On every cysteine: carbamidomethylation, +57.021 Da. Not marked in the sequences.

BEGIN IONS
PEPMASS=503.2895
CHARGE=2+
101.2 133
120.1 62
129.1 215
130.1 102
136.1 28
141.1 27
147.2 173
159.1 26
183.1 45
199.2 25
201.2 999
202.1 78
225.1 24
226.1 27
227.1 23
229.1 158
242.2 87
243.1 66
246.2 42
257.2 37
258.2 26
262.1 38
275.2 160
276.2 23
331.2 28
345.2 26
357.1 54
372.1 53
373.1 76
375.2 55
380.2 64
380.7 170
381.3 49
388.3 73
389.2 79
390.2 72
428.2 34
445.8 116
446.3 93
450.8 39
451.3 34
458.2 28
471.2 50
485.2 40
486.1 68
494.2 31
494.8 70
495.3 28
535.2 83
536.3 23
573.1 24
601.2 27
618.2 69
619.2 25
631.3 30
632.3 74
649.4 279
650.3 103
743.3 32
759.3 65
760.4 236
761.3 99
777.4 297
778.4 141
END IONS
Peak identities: 147.2 = y1 +K; 275.2 = y2 +K; 388.3 = y3 +L; 535.2 = y4 +F; 649.4 = y5 +N; 777.4 = y6 +Q; 445.8 = y7(2+) +L; 229.1 = b2 +DL; 357.1 = b3 +Q; 471.2 = b4 +N; 618.2 = b5 +F; 129.1 = y1-H2O; 257.2 = y2-H2O; 760.4 = y6-NH3; 601.2 = b5-NH3; 201.2 = a2; 120.1 = imm F; 536.3 = y4 isotope; 619.2 = b5 isotope; 650.3 = y5 isotope; 761.3 = y6-NH3 isotope; 778.4 = y6 isotope
Assignment: DLQNFLKK [90%]
PTMs: none | Formula: C46H76N12O13 | Bond coverage: 7 of 7

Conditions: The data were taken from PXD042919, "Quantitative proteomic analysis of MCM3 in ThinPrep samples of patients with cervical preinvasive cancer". Sample organism: Homo sapiens. The sample: material: cervical cytology cells (ThinPrep liquid-based sample); method: Orbitrap Fusion Lumos, DDA. The digesting enzyme was trypsin. MS2 resolution: low (0.5 m/z tolerance).